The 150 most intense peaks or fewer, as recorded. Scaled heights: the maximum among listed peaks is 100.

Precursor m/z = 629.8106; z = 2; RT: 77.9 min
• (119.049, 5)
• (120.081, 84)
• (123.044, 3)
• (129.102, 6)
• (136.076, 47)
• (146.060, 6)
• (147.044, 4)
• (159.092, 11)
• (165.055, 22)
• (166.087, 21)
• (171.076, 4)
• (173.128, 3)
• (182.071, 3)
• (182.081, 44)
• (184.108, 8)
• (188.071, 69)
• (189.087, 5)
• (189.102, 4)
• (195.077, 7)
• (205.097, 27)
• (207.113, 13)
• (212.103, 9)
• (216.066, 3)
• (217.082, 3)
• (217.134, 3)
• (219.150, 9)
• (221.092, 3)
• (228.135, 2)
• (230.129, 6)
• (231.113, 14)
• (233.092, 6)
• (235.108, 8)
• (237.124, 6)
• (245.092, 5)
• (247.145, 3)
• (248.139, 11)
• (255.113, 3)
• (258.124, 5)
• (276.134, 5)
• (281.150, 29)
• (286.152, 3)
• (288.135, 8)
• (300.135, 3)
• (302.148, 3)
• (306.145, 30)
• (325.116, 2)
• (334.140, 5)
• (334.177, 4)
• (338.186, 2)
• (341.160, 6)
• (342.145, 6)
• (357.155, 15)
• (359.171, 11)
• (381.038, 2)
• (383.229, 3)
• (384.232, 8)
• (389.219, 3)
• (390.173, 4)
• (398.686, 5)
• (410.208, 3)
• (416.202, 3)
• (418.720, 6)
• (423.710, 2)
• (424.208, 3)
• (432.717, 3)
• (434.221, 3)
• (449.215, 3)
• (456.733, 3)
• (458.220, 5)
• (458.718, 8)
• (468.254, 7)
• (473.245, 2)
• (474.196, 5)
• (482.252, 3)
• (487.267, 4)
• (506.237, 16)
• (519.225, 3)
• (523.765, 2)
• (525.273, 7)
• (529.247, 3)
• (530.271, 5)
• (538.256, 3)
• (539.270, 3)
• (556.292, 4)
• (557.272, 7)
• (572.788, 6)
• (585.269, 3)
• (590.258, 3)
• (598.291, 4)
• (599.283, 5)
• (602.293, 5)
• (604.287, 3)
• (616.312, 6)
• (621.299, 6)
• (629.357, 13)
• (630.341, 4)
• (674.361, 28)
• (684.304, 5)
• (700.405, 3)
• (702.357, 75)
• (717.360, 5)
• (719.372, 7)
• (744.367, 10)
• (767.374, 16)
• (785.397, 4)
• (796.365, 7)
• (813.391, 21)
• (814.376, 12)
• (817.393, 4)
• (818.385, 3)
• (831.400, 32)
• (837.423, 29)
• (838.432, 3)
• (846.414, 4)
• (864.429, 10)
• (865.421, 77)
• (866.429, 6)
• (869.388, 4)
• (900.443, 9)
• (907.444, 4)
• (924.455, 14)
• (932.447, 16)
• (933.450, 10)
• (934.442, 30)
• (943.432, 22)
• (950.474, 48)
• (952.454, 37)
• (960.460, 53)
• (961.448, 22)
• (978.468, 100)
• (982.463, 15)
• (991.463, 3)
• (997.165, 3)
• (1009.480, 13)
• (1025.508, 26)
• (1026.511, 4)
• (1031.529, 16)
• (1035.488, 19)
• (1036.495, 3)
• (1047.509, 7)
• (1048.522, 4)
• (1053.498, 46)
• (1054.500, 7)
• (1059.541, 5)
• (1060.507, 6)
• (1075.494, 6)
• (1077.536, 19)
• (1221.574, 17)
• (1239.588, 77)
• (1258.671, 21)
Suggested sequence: NPFKEQSFVY - 99%
Mods: none; Monoisotopic mass: 1257.6030 Da; Precursor mass error: +2.9 ppm; Observed mass: 1257.607 Da
Labelled peaks: 120.081 imm(F) | 136.076 imm(Y) | 182.081 y(1) | 184.108 a(2) | 195.077 b(2)-NH3 | 212.103 b(2) | 281.150 y(2) | 334.177 int. SFV | 341.160 b(3)-H2O | 342.145 b(3)-NH3 | 359.171 b(3) | 410.208 y(3)-H2O | 416.202 b(7)++ | 487.267 b(4) | 530.271 b(9)-H2O++ | 539.270 b(9)++ | 572.788 y(9)++ | 599.283 b(5)-NH3 | 616.312 b(5) | 621.299 prec-NH3++ | 717.360 int. PFKEQS | 744.367 b(6) | 813.391 b(7)-H2O | 814.376 b(7)-NH3 | 831.400 b(7) | 900.443 y(7) | 950.474 a(8) | 960.460 b(8)-H2O | 961.448 b(8)-NH3 | 978.468 b(8) | 1047.509 y(8) | 1048.522 y(8) isotope | 1060.507 b(9)-NH3 | 1077.536 b(9)
Likely interfering peptide: QFLNAKCESAF/2 at m/z 629.30, with 166.087 y(1) | 237.124 y(2) | 276.134 b(2) | 389.219 b(3) | 684.304 y(6) | 869.388 y(8) | 934.442 b(8) | 982.463 y(9)

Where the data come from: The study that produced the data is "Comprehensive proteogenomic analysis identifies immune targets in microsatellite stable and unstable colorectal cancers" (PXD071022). The sample was sourced from Homo sapiens. Sample details: material: primary tumor tissue (sigmoid colon); clinical group: colon adenocarcinoma; extract: HLA class I peptides (W6/32 immunoprecipitation). Enzyme: none (no digestion step). Acquisition instrument: Orbitrap Ascend.